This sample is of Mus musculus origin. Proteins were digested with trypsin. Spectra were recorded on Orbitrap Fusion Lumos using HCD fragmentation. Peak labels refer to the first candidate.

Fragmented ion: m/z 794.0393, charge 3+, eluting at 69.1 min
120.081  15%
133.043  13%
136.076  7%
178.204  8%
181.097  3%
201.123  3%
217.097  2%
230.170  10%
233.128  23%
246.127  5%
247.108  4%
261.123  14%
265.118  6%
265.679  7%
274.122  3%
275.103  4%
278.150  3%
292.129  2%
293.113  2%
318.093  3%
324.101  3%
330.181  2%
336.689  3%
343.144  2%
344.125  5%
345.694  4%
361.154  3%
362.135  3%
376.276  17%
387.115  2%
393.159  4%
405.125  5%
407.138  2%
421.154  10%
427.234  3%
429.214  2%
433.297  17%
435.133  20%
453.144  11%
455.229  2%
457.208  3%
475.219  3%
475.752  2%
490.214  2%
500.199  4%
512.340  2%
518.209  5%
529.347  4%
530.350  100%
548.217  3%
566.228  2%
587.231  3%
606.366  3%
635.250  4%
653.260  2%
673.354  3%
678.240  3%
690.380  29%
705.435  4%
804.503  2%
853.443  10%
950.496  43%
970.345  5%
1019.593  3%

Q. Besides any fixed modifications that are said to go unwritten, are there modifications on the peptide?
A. Yes, it bears carbamidomethylation on C3, carbamidomethylation on C15 and a TMT 6/10/11-plex tag on K18.

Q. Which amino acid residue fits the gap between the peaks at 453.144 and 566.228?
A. The residue matching the gap of 113.084 is leucine or isoleucine (L/I), residue mass 113.084.

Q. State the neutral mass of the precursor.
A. 2379.096 Da, the result of (m/z minus 1.00728) times 3.

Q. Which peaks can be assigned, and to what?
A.
- y1, 376.276
- y2, 433.297
- y3, 530.350
- y3²⁺, 265.679
- y4, 690.380
- y4²⁺, 345.694
- y5, 853.443
- y6, 950.496
- y6²⁺, 475.752
- b2, 293.113
- b3, 453.144
- b4, 566.228
- b5, 653.260
- b8, 970.345
- y3-H2O, 512.340
- y4-NH3, 673.354
- b2-H2O, 275.103
- b3-H2O, 435.133
- b4-H2O, 548.217
- b5-H2O, 635.250
- a2, 265.118
- int(IS), 201.123
- int(PY-CO), 233.128
- int(C[+57.0215]I-CO), 246.127
- int(PY), 261.123
- int(C[+57.0215]I), 274.122
- int(SDD), 318.093
- int(YC[+57.0215]), 324.101
- int(C[+57.0215]IS-H2O), 343.144
- int(C[+57.0215]IS), 361.154
- int(SSDD), 405.125
- int(PYC[+57.0215]), 421.154
- int(PYC[+57.0215]P), 518.209
- imm F, 120.081
- imm C(cam), 133.043
- imm Y, 136.076
- tag ion, 230.170

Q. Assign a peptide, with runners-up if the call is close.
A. EYC[+57.0215]ISSDDLFSLPYC[+57.0215]PGK[+229.1629] (99%)

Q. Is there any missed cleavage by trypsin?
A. None were missed.

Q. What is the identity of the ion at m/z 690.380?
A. The ion y4 gives the peak at m/z 690.380; it corresponds to the last 4 residues (CPGK), charge 1+.